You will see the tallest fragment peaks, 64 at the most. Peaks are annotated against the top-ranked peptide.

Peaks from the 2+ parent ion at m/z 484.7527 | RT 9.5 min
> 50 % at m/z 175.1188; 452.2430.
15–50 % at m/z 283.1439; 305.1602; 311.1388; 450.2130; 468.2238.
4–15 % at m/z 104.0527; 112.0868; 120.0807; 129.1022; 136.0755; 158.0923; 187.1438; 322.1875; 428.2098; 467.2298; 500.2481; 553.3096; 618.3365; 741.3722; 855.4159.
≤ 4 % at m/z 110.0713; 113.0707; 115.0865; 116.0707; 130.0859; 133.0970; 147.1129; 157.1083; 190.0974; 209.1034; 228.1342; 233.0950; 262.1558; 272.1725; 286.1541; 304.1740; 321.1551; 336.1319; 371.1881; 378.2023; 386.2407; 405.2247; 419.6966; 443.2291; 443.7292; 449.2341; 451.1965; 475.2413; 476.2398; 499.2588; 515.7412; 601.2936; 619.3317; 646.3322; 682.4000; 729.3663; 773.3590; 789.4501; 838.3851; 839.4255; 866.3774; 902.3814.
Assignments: y1 +R = 175.12; y4 +SKY = 553.31; y6 +GM = 741.37; y6++ = 371.19; y7 +N = 855.42; y7++ = 428.21; b2 +IN = 228.13; y1-H2O = 157.11; y1-NH3 = 158.09; y2-NH3 = 321.16; y7-NH3 = 838.39; y7-NH3++ = 419.70; prec-NH3++ = 476.24; imm M = 104.05; imm R-NH3 = 112.09; imm Y = 136.08
Leading candidate: INGMSKYR
ID confidence: 0.98
Competing matches: none close
Modifications: none; Elemental formula: C41H69N13O12S; Calculated mass: 967.4909 Da; Mass error: -0.1 ppm; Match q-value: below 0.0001; From protein: Tetratricopeptide TPR_2 repeat protein (Amuc_0544, B2UP12); Position in protein: 854-861; Stretches of unproven order: G3-M4, S5-Y7

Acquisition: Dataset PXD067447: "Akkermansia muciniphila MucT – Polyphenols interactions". Species of origin: Akkermansia muciniphila ATCC BAA-835. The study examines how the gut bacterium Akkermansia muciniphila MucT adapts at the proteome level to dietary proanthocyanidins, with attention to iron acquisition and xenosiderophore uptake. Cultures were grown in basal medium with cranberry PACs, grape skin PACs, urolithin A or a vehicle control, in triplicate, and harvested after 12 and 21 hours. The digesting enzyme was trypsin. The instrument in this experiment was Orbitrap Exploris 480; ions were fragmented by HCD.